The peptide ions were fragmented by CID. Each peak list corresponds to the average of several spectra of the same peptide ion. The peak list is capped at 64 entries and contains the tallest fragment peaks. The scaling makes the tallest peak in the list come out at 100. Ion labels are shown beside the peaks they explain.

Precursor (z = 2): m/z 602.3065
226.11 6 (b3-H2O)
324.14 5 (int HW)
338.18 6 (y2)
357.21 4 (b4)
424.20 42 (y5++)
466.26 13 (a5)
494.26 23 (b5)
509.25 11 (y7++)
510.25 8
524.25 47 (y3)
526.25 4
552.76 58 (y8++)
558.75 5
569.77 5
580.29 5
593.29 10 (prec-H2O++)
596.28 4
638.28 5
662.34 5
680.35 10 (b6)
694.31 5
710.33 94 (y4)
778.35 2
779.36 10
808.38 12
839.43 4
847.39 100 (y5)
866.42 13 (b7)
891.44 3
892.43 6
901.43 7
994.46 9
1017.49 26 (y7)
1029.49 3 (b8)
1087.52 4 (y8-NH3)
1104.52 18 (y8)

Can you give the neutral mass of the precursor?
Mass (neutral) 1202.598 Da, computed as (m/z − 1.00728) × 2.

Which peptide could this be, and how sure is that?
* VSGIHWWYR | 0.99

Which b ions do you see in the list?
b4, b5, b6, b7 and b8.

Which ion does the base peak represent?
The peak at m/z 847.39 comes from y5, that is, the last 5 residues (HWWYR), charge 1+.

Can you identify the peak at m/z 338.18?
m/z 338.18 corresponds to y2, i.e. the last 2 residues (YR), charge 1+.

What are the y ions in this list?
y2, y3, y4, y5, y7 and y8.